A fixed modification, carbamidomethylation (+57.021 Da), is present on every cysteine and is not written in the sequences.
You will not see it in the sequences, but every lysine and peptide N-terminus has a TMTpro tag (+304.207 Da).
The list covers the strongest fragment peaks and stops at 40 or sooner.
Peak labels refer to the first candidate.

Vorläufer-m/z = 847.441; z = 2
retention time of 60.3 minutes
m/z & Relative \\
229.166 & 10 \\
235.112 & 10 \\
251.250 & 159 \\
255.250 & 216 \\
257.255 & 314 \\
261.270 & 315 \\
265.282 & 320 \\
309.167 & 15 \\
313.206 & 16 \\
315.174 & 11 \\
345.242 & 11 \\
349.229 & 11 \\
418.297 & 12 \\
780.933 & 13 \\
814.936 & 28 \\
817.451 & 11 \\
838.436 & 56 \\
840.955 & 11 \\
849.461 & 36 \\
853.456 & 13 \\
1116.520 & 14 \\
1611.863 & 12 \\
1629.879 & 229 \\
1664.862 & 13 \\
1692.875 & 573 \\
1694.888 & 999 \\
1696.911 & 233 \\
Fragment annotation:
b1 418.297
parent-H2O++ 838.436
ID: ISCESM(ox)GASK - 60%
Observed mass: 1692.867 Da

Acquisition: The sample was taken from Cricetulus griseus. Sample conditions: run type: fraction series; strain: CHO-K1 GS; material: cells; extract: tryptic peptides, high pH reversed-phase fraction; fraction: fraction 3. The sample was digested using trypsin. Acquisition instrument: timsTOF Pro.